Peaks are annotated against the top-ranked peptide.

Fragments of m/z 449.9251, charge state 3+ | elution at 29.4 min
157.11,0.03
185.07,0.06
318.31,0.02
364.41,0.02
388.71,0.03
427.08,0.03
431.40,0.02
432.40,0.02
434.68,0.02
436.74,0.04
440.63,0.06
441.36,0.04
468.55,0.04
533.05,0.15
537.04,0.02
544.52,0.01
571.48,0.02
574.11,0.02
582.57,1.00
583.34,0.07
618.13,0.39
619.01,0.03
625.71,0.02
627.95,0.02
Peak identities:
ion	m/z
y10^2	582.57
y11^2	618.13
y9^2	533.05
b2	185.07
y8^2	468.55
a2	157.11
Candidate sequences:
1. IAVESEFVRAVK (confidence 0.90)
Mods: none
Elemental formula: C61H102N16O18
Error: -1.7 ppm
Matched intensity: 77%
Protein's organism: Bacillus subtilis
Neutral mass: 1346.753 Da
Stretches of unproven order: S5-K12

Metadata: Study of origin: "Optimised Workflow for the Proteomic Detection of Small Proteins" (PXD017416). Source species: Bacillus subtilis subsp. subtilis str. 168. Conditions of this sample: strain: 168 trp+; material: cells (intracellular proteins); extract: Lys-C digest; method: LTQ Orbitrap Elite, CID. Fragmentation by CID. Fragment masses are of low resolution, good to about 0.5 m/z.